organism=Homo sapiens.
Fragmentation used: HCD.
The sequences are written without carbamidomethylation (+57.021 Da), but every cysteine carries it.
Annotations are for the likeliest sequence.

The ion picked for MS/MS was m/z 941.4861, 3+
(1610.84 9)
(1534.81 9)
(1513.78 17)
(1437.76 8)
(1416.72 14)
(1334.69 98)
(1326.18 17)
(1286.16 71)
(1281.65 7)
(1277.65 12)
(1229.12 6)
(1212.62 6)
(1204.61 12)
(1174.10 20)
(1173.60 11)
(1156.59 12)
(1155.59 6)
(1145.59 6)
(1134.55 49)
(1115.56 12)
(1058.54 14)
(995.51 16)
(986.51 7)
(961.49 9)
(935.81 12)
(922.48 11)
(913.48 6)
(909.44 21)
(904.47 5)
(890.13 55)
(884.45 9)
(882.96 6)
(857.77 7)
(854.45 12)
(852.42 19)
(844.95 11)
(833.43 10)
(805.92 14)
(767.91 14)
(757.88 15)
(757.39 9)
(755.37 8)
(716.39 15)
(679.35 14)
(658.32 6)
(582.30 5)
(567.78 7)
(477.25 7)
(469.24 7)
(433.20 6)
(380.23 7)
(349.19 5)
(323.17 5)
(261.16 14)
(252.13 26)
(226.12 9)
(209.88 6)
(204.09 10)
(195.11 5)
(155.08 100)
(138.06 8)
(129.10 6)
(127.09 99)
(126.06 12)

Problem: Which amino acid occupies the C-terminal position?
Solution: That is lysine (K).

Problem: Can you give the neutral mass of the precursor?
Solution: By the relation M = (m/z − 1.00728) × 3, M is 2821.436 Da.

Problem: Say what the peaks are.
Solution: 127.09 = a2, 129.10 = y1-H2O, 155.08 = b2, 195.11 = internal-PP, 226.12 = internal-PQ, 252.13 = b3, 261.16 = y2, 323.17 = internal-PPQ, 349.19 = b4, 380.23 = internal-PPGK, 433.20 = y4, 477.25 = b5, 567.78 = y11 2+, 582.30 = internal-PQGGNK, 658.32 = y6, 755.37 = y7, 757.39 = y15 2+, 805.92 = y16 2+, 833.43 = b9, 844.95 = b18 2+, 852.42 = y8, 854.45 = y17 2+, 857.77 = y26 3+, 882.96 = y18 2+, 890.13 = y27 3+, 909.44 = y9, 922.48 = y28 3+, 935.81 = precursor-NH3 3+, 986.51 = y20-H2O 2+, 995.51 = y20 2+, 1058.54 = b11, 1115.56 = b12, 1134.55 = y11, 1173.60 = y24 2+, 1174.10 = y24 2+ M+1, 1212.62 = b13, 1229.12 = y25-NH3 2+, 1277.65 = y26-NH3 2+, 1281.65 = b27 2+, 1286.16 = y26 2+, 1326.18 = y27-NH3 2+, 1334.69 = y27 2+, 1416.72 = y14, 1513.78 = y15, 1610.84 = y16

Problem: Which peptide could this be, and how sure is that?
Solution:
- GPPPQGGNKPQGPPPPGKPQGPPPQGDNK (confidence 99%)